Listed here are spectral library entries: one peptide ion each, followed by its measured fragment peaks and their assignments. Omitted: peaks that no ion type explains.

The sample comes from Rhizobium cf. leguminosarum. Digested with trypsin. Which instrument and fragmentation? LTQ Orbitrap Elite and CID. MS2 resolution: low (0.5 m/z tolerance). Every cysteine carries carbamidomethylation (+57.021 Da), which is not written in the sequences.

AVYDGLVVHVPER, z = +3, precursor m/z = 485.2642
142.85 2 a2
170.85 5 b2
334.00 4 b3
428.56 7 y11+++
503.16 4 y9++
560.68 10 y10++
642.27 100 y11++
Conf.: 0.99

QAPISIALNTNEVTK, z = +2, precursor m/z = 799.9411
279.97 6 b3-NH3
393.01 10 b4-NH3
476.05 5 y4
590.19 7 y5
593.13 6 b6-NH3
595.17 4 y11++
691.30 13 y6
700.67 74 y13++
791.26 100 parent-H2O++
805.27 16 y7
806.21 9 y7 iso1
918.42 17 y8
972.56 5 y9-NH3
989.39 51 y9
1102.51 10 y10
1189.60 11 y11
1399.68 18 y13
Conf.: 0.99

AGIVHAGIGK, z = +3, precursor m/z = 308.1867
100.85 2 a2
128.82 10 b2
214.80 15 y5-NH3++
230.70 5 b5-H2O++
239.54 2 b5++
241.98 3 b3
265.35 10 y8+++
291.64 4 y6++
341.50 20 y7++
397.65 76 y8++
426.17 100 y9++
445.17 3 y5
582.16 2 y6
Conf.: 0.99